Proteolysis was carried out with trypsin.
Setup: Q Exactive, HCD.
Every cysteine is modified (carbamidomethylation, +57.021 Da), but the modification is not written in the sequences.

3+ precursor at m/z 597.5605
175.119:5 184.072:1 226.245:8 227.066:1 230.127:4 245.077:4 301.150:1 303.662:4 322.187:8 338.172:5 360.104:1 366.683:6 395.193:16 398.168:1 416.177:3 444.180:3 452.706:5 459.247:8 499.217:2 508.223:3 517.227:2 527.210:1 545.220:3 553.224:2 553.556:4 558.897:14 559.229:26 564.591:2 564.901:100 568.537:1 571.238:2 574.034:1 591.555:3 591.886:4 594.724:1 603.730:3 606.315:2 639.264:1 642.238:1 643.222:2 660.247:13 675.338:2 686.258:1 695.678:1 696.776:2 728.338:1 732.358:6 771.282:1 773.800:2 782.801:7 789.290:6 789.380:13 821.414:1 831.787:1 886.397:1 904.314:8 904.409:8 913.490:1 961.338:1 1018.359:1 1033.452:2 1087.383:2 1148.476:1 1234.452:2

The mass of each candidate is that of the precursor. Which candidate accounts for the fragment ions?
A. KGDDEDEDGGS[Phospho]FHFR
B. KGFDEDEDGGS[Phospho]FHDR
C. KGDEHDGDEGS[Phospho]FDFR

KGDDEDEDGGS[Phospho]FHFR, option A.

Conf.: confident
Assignments: 175.119: y1, 322.187: y2, 459.247: y3, 230.127: y3++, 606.315: y4, 303.662: y4++, 444.180: y7++, 831.787: y14++, 301.150: b3, 416.177: b4, 545.220: b5, 660.247: b6, 789.290: b7, 904.314: b8, 961.338: b9, 1018.359: b10, 675.338: y5-H3PO4, 338.172: y5-H3PO4++, 732.358: y6-H3PO4, 366.683: y6-H3PO4++, 789.380: y7-H3PO4, 395.193: y7-H3PO4++, 904.409: y8-H3PO4, 452.706: y8-H3PO4++, 1033.452: y9-H3PO4, 517.227: y9-H3PO4++, 1148.476: y10-H3PO4, 639.264: y11-H3PO4++, 696.776: y12-H3PO4++, 782.801: y14-H3PO4++, 398.168: b4-H2O, 527.210: b5-H2O, 642.238: b6-H2O, 643.222: b6-NH3, 771.282: b7-H2O, 1087.383: b11-H3PO4, 1234.452: b12-H3PO4, 686.258: b13-H3PO4++, 564.901: p-H3PO4+++, 591.555: p-H2O+++, 591.886: p-NH3+++, 227.066: internal DE-H2O, 245.077: internal DE, 360.104: internal DDE